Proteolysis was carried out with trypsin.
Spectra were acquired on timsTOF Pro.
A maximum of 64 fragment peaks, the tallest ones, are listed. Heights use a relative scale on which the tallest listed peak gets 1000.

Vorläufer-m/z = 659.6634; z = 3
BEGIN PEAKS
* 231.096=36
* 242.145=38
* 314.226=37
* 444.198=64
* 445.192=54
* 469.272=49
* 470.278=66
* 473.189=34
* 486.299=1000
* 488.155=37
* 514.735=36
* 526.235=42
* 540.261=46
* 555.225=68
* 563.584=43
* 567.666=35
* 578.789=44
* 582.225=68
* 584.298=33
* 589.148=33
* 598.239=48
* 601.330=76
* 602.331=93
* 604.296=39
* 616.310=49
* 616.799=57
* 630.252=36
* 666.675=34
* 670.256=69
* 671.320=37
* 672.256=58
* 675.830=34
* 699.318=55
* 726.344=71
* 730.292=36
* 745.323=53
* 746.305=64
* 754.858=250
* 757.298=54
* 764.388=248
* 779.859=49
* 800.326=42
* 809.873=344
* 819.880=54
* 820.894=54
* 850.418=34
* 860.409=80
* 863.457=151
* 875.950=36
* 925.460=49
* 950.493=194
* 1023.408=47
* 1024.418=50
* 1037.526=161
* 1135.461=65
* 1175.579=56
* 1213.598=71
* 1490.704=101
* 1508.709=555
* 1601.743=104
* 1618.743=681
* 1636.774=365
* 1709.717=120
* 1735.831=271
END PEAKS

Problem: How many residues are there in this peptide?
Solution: Residue count: 19.

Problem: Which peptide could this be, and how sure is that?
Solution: GALVQGGYGHSSVYDPLTR
Certainty: confident, 99%

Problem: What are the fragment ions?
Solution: [(469.272, "b(5)"), (486.299, "y(4)"), (578.789, "y(10)-18^2"), (584.298, "y(5)-17"), (601.330, "y(5)"), (616.310, "y(11)^2"), (726.344, "y(13)^2"), (754.858, "y(14)^2"), (764.388, "y(6)"), (809.873, "y(15)-18^2"), (863.457, "y(7)"), (950.493, "y(8)"), (1037.526, "y(9)"), (1213.598, "b(13)"), (1490.704, "y(14)-18"), (1508.709, "y(14)"), (1618.743, "y(15)-18"), (1636.774, "y(15)"), (1735.831, "y(16)")]

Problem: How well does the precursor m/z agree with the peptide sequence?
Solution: The calculated value is m/z 659.6657, and the resulting error is -3.4 ppm.

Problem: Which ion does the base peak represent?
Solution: The signal at m/z 486.299 is annotated y(4): the last 4 residues (PLTR), charge 1+.

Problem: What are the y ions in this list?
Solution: y4, y5, y6, y7, y8, y9, y11, y13, y14, y15 and y16.